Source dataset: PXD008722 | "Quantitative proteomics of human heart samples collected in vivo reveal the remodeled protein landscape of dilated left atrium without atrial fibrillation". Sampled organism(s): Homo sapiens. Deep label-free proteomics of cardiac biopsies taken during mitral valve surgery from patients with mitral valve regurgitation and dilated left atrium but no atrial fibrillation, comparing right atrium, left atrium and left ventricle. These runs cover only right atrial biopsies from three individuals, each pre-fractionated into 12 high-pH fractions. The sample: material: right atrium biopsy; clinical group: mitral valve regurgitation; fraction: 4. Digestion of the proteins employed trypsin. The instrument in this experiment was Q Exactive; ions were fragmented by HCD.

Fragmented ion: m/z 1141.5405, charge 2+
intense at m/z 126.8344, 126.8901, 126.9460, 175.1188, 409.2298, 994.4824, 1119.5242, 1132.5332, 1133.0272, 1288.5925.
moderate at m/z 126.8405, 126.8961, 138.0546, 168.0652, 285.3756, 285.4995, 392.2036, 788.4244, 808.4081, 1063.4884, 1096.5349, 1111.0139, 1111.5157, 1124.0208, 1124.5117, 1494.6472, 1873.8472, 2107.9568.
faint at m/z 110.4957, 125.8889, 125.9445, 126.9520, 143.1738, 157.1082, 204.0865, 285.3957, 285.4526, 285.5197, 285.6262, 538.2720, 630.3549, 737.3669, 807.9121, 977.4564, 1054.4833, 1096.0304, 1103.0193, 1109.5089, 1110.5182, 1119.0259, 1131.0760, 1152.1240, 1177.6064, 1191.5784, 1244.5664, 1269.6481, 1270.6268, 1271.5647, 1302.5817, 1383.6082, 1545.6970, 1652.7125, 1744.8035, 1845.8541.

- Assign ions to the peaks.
  157.11 -> y1-H2O; 175.12 -> y1; 392.20 -> y3-NH3; 409.23 -> y3; 538.27 -> y4; 630.35 -> b6; 737.37 -> y6; 788.42 -> b8; 808.41 -> y7; 994.48 -> y8; 1054.48 -> b19++; 1063.49 -> y19++; 1109.51 -> y9; 1110.52 -> y9 iso1; 1132.53 -> parent-H2O++; 1133.03 -> parent-NH3++; 1271.56 -> b12-NH3; 1288.59 -> b12; 1494.65 -> y12; 1545.70 -> b14; 1652.71 -> y14; 1744.80 -> b16; 1845.85 -> a17; 1873.85 -> b17; 2107.96 -> b19

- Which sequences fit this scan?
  {"RATTVTGTPC(+57.02)QDWAAQEPHR": "99%"}

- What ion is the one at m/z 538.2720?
  The signal at m/z 538.2720 corresponds to y4, namely the last 4 residues (EPHR), charge 1+.

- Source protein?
  Plasminogen (PLG, P00747), residues 493 to 512.